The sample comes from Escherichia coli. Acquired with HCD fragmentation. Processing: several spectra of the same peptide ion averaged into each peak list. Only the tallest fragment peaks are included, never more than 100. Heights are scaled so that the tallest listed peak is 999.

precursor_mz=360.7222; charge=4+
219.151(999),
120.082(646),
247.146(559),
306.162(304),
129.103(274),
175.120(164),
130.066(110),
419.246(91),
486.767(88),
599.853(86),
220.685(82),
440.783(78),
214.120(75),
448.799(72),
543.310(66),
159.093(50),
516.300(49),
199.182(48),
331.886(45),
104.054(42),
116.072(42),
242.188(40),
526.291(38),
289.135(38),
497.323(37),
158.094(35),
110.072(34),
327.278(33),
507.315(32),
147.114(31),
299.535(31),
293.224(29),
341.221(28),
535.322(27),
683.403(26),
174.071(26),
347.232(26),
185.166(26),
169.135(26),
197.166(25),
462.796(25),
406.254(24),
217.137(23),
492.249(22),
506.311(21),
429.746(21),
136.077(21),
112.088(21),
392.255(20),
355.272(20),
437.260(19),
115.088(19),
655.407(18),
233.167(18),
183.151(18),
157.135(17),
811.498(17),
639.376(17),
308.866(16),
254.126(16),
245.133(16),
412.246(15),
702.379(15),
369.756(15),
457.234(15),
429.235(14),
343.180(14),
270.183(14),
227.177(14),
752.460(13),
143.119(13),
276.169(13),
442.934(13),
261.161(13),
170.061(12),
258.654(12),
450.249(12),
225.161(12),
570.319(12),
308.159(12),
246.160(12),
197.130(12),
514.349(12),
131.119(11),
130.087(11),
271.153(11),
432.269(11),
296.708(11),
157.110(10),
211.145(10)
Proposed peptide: LKLINRWPLMR
Estimated probability: 99%
Formula: C67H114N20O13S; Monoisotopic mass: 1438.8595 Da; Share of listed intensity explained: 26%; Protein match: 5'-deoxynucleotidase YfbR (yfbR, P76491); Order not fixed by the main ion series: none
Peak assignments:
mz,ion
175.12,y1
306.16,y2
419.25,y3
516.30,y4
258.65,y4++
702.38,y5
429.75,y6++
486.77,y7++
543.31,y8++
599.85,y9++
442.93,y10+++
242.19,b2
355.27,b3
369.76,b6++
462.80,b7++
308.87,b7+++
341.22,b8+++
157.11,y1-H2O
158.09,y1-NH3
289.14,y2-NH3
343.18,y5-NH3++
225.16,b2-NH3
169.14,b3-H2O++
327.28,a3
457.23,int(NRW)
497.32,int(LINR)
570.32,int(INRW)
104.05,imm. M
112.09,imm. R-NH3
159.09,imm. W